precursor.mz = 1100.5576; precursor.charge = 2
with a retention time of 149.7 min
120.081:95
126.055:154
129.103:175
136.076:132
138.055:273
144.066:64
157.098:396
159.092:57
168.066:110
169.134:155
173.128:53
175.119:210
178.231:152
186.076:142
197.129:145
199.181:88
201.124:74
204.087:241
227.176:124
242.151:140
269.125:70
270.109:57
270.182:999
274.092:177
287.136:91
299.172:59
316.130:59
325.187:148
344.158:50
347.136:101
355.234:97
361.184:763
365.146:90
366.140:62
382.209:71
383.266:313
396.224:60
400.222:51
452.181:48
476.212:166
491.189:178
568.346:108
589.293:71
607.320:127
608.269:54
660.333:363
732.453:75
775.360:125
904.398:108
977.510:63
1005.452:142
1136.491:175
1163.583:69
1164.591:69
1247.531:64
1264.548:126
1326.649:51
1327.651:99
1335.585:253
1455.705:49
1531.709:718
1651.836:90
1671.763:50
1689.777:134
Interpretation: [+43.0058]-ILLQGTPVAQMTEDAIDGER [probable]
Modifications: carbamylation on the N-terminus | Elemental formula: C92H154N26O34S | Monoisotopic mass: 2199.0841 Da | Precursor mass error: +7.5 ppm | Explained intensity: 66% | Cleavages seen: 17 of 19 | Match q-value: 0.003 | Source protein: Complement C3 (C3, Q2UVX4) | Species: Bos taurus | Residues the ladder does not order: P7-V8, G18-E19
Peaks accounted for:
120.081:95 unassigned
126.055:154 unassigned
129.103:175 a1
136.076:132 unassigned
138.055:273 unassigned
144.066:64 unassigned
157.098:396 b1
159.092:57 unassigned
168.066:110 unassigned
169.134:155 internal-PV-28
173.128:53 unassigned
175.119:210 y1
178.231:152 unassigned
186.076:142 unassigned
197.129:145 internal-PV
199.181:88 internal-LL-28
201.124:74 unassigned
204.087:241 unassigned
227.176:124 internal-LL
242.151:140 internal-LQ
269.125:70 unassigned
270.109:57 unassigned
270.182:999 b2
274.092:177 unassigned
287.136:91 y2-17
299.172:59 internal-LQG
316.130:59 unassigned
325.187:148 unassigned
344.158:50 y3-17
347.136:101 unassigned
355.234:97 internal-LLQ
361.184:763 y3
365.146:90 unassigned
366.140:62 unassigned
382.209:71 unassigned
383.266:313 b3
396.224:60 internal-PVAQ
400.222:51 internal-LQGT
452.181:48 unassigned
476.212:166 y4
491.189:178 unassigned
568.346:108 b5
589.293:71 y5
607.320:127 unassigned
608.269:54 unassigned
660.333:363 y6
732.453:75 unassigned
775.360:125 y7
904.398:108 y8
977.510:63 unassigned
1005.452:142 y9
1136.491:175 y10
1163.583:69 unassigned
1164.591:69 unassigned
1247.531:64 y11-17
1264.548:126 y11
1326.649:51 unassigned
1327.651:99 unassigned
1335.585:253 y12
1455.705:49 unassigned
1531.709:718 y14
1651.836:90 unassigned
1671.763:50 y16-18
1689.777:134 y16

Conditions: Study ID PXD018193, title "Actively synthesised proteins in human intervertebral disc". The sample was prepared from Homo sapiens. Sample conditions: material: annulus fibrosus; clinical group: adolescent idiopathic scoliosis (young, non-degenerated); treatment: ex vivo explant culture with heavy arginine and lysine in hypoxia (1% oxygen); time: 7 days; medium: arginine- and lysine-free alpha-MEM with 10% dialysed FBS, Arg6 and Lys4. Digestion of the proteins employed trypsin. The instrument in this experiment was Orbitrap Fusion Lumos; ions were fragmented by HCD.